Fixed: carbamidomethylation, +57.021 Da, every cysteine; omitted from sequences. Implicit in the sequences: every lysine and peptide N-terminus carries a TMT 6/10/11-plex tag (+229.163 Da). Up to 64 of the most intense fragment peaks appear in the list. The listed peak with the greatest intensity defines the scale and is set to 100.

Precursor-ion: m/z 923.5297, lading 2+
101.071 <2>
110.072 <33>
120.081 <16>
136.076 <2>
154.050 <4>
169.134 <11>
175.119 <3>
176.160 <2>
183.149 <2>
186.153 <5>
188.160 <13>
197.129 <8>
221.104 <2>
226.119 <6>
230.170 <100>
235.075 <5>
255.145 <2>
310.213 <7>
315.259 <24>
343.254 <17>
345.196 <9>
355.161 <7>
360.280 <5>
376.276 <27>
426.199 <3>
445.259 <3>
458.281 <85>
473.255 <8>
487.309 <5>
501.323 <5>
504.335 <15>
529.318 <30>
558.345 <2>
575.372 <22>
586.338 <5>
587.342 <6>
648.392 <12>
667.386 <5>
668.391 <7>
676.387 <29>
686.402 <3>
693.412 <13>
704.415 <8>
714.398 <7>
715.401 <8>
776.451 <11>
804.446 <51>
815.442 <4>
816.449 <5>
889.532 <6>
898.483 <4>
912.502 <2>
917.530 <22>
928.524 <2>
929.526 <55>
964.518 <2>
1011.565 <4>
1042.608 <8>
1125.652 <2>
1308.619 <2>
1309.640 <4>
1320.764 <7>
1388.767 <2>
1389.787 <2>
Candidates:
* IDAFQLPQEAQK (99%)
PTMs: only the fixed ones; Elemental formula: C78[13C]8H138N18[15N]2O24; Monoisotopic mass: 1845.0402 Da; Mass error: +2.5 ppm; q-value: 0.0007; Protein's organism: Mus musculus; Precursor neutral mass: 1845.045 Da
Peak assignments:
101.071 <2> imm Q
110.072 <33> ?
120.081 <16> imm F
136.076 <2> ?
154.050 <4> ?
169.134 <11> ?
175.119 <3> ?
176.160 <2> ?
183.149 <2> ?
186.153 <5> ?
188.160 <13> ?
197.129 <8> ?
221.104 <2> ?
226.119 <6> PQ internal
230.170 <100> tag ion
235.075 <5> ?
255.145 <2> ?
310.213 <7> ?
315.259 <24> a1
343.254 <17> b1
345.196 <9> ?
355.161 <7> PQE internal
360.280 <5> ?
376.276 <27> y1
426.199 <3> PQEA internal
445.259 <3> ?
458.281 <85> b2
473.255 <8> ?
487.309 <5> y2-NH3
501.323 <5> a3
504.335 <15> y2
529.318 <30> b3
558.345 <2> y3-NH3
575.372 <22> y3
586.338 <5> ?
587.342 <6> ?
648.392 <12> a4
667.386 <5> ?
668.391 <7> ?
676.387 <29> b4
686.402 <3> y4-H2O
693.412 <13> ?
704.415 <8> y4
714.398 <7> ?
715.401 <8> ?
776.451 <11> a5
804.446 <51> b5
815.442 <4> y5-NH3
816.449 <5> ?
889.532 <6> a6
898.483 <4> ?
912.502 <2> y6-NH3
917.530 <22> b6
928.524 <2> ?
929.526 <55> y6
964.518 <2> ?
1011.565 <4> ?
1042.608 <8> y7
1125.652 <2> ?
1308.619 <2> ?
1309.640 <4> ?
1320.764 <7> ?
1388.767 <2> y10
1389.787 <2> ?

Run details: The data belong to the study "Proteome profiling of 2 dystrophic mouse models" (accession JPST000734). Sampled organism(s): Mus musculus. Recorded for this sample: strain: C57BL/6 background; material: tibialis anterior muscle; health: mixed: healthy and Duchenne muscular dystrophy models; time: 80 weeks of age; multiplexed genotypes: wild type, mdx, mdx52 (3 mice each); fraction: IEF fraction 35. The sample was digested using trypsin. Fragmentation: HCD; instrument: Q Exactive.